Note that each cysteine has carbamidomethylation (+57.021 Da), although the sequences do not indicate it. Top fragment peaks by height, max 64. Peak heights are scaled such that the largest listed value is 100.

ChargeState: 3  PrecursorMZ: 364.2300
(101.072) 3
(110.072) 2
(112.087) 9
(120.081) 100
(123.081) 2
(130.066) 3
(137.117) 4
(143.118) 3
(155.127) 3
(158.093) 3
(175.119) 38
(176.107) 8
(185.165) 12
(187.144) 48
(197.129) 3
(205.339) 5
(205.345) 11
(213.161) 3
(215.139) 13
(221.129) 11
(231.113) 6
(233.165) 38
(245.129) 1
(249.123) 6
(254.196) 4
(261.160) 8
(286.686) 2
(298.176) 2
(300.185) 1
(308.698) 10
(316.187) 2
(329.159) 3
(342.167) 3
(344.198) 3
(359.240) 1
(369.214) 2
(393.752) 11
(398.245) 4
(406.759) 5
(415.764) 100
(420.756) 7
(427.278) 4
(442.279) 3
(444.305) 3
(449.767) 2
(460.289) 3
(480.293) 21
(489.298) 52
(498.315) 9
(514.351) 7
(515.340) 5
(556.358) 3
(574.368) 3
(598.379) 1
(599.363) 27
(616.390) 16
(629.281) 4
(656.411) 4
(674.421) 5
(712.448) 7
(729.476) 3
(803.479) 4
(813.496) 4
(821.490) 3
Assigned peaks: 175.119 y1; 444.305 y3; 515.340 y4; 616.390 y5; 308.698 y5++; 729.476 y6; 415.764 y7++; 489.298 y8++; 261.160 b2; 158.093 y1-NH3; 427.278 y3-NH3; 498.315 y4-NH3; 598.379 y5-H2O; 599.363 y5-NH3; 300.185 y5-NH3++; 712.448 y6-NH3; 813.496 y7-NH3; 406.759 y7-H2O++; 480.293 y8-H2O++; 344.198 b3-H2O; 233.165 a2; 187.144 internal TL-CO; 197.129 internal TL-H2O; 215.139 internal TL; 221.129 internal FT-CO; 231.113 internal FT-H2O; 249.123 internal FT; 298.176 internal TLT-H2O; 316.187 internal TLT; 442.279 internal TALR; 112.087 immonium R-NH3; 120.081 immonium F
Best hit: LFTLTALRR, 99%
Chemical formula: C50H87N15O12; Precursor error: +2.1 ppm; Matched intensity: 80%; Bonds covered: 7 of 8; Source protein: Glutamine--tRNA ligase (QARS1, P47897); Residues: 516-524; Measured neutral mass: 1089.668 Da; Stretches of unproven order: L7-R8

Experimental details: In terms of species, the sample is from Homo sapiens. Sample conditions: strain: HEK293; material: cells; method: SILAC labelling; fraction: 09. The proteins underwent trypsin digestion. Spectra were acquired by HCD fragmentation.